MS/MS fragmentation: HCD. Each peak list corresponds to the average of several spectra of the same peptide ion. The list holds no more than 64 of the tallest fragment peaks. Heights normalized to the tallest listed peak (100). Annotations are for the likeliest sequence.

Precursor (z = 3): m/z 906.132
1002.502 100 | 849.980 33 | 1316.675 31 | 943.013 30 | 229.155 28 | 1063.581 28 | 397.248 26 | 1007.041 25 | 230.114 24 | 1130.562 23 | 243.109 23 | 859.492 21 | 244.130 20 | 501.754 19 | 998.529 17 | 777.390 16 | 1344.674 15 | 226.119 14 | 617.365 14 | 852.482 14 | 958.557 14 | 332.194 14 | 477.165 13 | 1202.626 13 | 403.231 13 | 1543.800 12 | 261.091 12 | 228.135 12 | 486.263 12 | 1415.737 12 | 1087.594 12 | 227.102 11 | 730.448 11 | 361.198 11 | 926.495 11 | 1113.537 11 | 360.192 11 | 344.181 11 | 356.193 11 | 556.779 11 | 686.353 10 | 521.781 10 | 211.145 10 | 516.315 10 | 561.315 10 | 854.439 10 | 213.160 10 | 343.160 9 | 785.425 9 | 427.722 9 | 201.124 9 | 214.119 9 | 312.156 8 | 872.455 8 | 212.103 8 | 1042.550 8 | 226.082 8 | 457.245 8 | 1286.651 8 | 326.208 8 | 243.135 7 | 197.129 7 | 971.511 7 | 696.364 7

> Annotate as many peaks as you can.
332.194 [y(4)], 403.231 [y(5) +A], 516.315 [y(6) +L], 617.365 [y(7) +T], 730.448 [y(8) +L], 859.492 [y(9) +E], 958.557 [y(10) +V], 1087.594 [y(11) +E], 1202.626 [y(12) +D], 1316.675 [y(13) +N], 1415.737 [y(14) +V], 1543.800 [y(16) +GA], 243.109 [b(2) +NQ], 356.193 [b(3) +L], 457.245 [b(4) +T], 872.455 [b(9)], 971.511 [b(10) +V], 1042.550 [b(11) +A], 201.124 [y(2)-NH3], 226.082 [b(2)-NH3], 696.364 [b(7)-H2O], 854.439 [b(9)-H2O], 228.135 [internal-GAV], 344.181 [internal-ELT]

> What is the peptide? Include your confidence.
NQLTGTVSAVAMGAVNDEVELTLAGGAK
Chance of being right: 0.99

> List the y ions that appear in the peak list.
y4, y5, y6, y7, y8, y9, y10, y11, y12, y13, y14 and y16.